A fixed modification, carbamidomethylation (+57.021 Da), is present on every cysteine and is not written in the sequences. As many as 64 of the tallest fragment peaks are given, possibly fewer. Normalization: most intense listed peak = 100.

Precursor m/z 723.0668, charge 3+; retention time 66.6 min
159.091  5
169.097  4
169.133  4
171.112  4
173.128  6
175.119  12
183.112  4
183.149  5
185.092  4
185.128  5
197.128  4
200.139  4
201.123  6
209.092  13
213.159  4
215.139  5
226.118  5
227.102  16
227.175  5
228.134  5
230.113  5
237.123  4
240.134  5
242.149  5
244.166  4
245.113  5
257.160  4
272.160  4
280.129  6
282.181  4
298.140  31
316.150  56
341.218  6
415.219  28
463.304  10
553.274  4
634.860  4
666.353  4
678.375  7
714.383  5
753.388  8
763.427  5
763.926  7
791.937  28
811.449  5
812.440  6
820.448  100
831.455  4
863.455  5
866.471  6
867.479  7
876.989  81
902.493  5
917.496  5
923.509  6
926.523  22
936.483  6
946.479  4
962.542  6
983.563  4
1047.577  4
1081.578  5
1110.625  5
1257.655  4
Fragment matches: {"y1 +R": 175.119, "y11++": 634.860, "y12++ +S": 678.375, "y14++ +GL": 763.427, "y15++ +G": 791.937, "y16++ +G": 820.448, "y17++ +L": 876.989, "y18++ +V": 926.523, "b2 +(ac)-TT": 245.113, "b3 +A": 316.150, "b4 +V": 415.219, "y7-NH3": 923.509, "y9-NH3": 1081.578, "y16-H2O++": 811.449, "b2-H2O": 227.102, "b3-H2O": 298.140, "int. AV": 171.112, "int. LS-CO": 173.128, "int. LS-H2O": 183.112, "int. LS": 201.123, "int. VL": 213.159, "int. LL": 227.175, "int. LGG": 228.134, "int. TAV": 272.160, "int. AVLG": 341.218, "y14++ isotope": 763.926}
Putative peptide: (ac)-TTAVLGGGLSGLSAGYYLLRR
Reliability: probable, 90%
Monoisotopic mass: 2166.1797 Da
Matched intensity: 70%
From protein: Protoporphyrinogen oxidase (Ppox, Q9U8D0)
Organism: Drosophila melanogaster
Neutral mass: 2166.179 Da

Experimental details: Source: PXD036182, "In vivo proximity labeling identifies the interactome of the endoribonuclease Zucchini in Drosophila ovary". Sample organism: Drosophila melanogaster. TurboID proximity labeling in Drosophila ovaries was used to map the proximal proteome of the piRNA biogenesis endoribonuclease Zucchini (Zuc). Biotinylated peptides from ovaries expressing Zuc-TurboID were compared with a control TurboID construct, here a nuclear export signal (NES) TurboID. Sample details: material: ovary; genotype: transgenic Zucchini-TurboID; treatment: bait: Zucchini-TurboID; extract: streptavidin-enriched biotinylated peptides. The digestion used trypsin. Recorded with HCD fragmentation (instrument: Orbitrap Eclipse).